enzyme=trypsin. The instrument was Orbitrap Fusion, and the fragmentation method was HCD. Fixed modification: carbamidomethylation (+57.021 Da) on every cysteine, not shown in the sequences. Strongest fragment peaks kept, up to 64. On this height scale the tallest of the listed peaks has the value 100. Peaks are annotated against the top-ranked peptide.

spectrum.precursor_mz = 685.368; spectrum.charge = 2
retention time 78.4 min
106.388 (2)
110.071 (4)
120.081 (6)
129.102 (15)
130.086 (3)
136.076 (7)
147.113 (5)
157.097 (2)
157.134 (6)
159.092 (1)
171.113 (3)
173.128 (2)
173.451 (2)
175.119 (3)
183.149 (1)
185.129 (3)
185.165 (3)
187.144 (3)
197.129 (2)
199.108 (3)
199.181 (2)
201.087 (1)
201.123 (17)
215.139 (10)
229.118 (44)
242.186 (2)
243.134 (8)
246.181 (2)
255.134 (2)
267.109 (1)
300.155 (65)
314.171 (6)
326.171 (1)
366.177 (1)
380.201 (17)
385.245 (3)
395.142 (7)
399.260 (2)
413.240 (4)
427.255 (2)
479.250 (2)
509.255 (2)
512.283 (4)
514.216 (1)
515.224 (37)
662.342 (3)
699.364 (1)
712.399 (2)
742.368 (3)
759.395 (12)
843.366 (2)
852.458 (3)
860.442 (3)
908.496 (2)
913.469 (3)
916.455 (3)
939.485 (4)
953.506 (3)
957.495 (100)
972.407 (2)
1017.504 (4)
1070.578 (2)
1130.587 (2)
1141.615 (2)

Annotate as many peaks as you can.
175.12	y1 +R
662.34	y5
759.40	y6 +P
380.20	y6²⁺
860.44	y7 +T
957.50	y8 +P
479.25	y8²⁺
1070.58	y9 +I
1141.62	y10 +A
229.12	b2 +DI
300.16	b3 +A
413.24	b4 +I
742.37	y6-NH3
939.49	y8-H2O
201.12	a2
385.25	a4
157.13	internal IA-CO
171.11	internal PT-CO
185.13	internal IA
199.11	internal PT
120.08	Imm-F
159.09	Imm-W

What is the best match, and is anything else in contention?
DIAIPTPPFWGR (prob. 99%)

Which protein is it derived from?
Methionine synthase (SMUL_2129, A0AA86APA2, Sulfurospirillum multivorans), residues 877 to 888.

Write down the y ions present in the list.
y1, y5, y6, y7, y8, y9 and y10.

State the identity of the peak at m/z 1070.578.
m/z 1070.578 represents y9, namely the last 9 residues (IPTPPFWGR), charge 1+.

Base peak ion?
m/z 957.495 is due to y8, that is, the last 8 residues (PTPPFWGR), charge 1+.